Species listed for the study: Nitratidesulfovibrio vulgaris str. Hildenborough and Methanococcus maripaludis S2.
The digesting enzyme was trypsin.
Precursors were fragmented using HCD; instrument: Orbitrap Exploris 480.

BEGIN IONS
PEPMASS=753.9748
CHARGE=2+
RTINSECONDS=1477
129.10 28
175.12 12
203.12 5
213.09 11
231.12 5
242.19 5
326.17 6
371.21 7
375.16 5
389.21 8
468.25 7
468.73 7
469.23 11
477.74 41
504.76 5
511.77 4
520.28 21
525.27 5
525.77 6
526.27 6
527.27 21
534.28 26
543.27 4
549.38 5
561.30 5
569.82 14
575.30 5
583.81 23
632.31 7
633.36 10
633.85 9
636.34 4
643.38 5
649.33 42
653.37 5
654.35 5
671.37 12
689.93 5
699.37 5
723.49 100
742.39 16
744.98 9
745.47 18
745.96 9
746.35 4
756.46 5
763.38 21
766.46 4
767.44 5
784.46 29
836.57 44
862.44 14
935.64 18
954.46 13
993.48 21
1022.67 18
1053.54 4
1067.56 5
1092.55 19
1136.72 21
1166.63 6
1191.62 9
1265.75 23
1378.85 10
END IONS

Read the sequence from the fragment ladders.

From precursor m/z 753.9748 and charge 2+, the neutral mass comes to 1505.935 Da.

Series: y; read from: C-terminus; start: water plus a proton (19.018):
y1 175.12: +156.10 = R
y ion 723.49: +548.37 = a gap, not read here
y ion 836.57: +113.08 = L/I
y ion 935.64: +99.07 = V
y ion 1022.67: +87.03 = S
y ion 1136.72: +114.05 = N
y ion 1265.75: +129.03 = E
y ion 1378.85: +113.10 = L/I
Step from the last y ion to MH+: 128.09 = K

b series, reading in from the N-terminus, initial value a proton (1.007):
b2 242.19: +241.18 = tentatively K + L/I, order unknown
b ion 671.37: +429.18 = a gap, not read here
b ion 784.46: +113.09 = L/I

Result: KLENSVL(548.37 Da)R, incomplete where a mass is shown. Read L as L or I.

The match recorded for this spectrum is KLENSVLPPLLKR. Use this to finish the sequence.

Gap 548.37 -> PPLLK (548.369)
Total: 1505.929 Da calculated, 1505.935 Da from the precursor.

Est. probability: 99%
Peak assignments:
175.12,y1
242.19,b2
468.25,b4-NH3
549.38,int PPLLK
643.38,a6
653.37,b6-H2O
654.35,b6-NH3
671.37,b6
689.93,y12(2+)
723.49,y6
756.46,a7
767.44,b7-NH3
784.46,b7
836.57,y7
935.64,y8
1022.67,y9
1136.72,y10
1265.75,y11
1378.85,y12
Probable second peptide in the scan: RVDKENPDIVVMVNPYNQK [z=3] - y3 389.21, y5 649.33, b6 742.39, y6 763.38, y7 862.44, b8 954.46, y8 993.48, b9 1067.56, y9 1092.55, y10 1191.62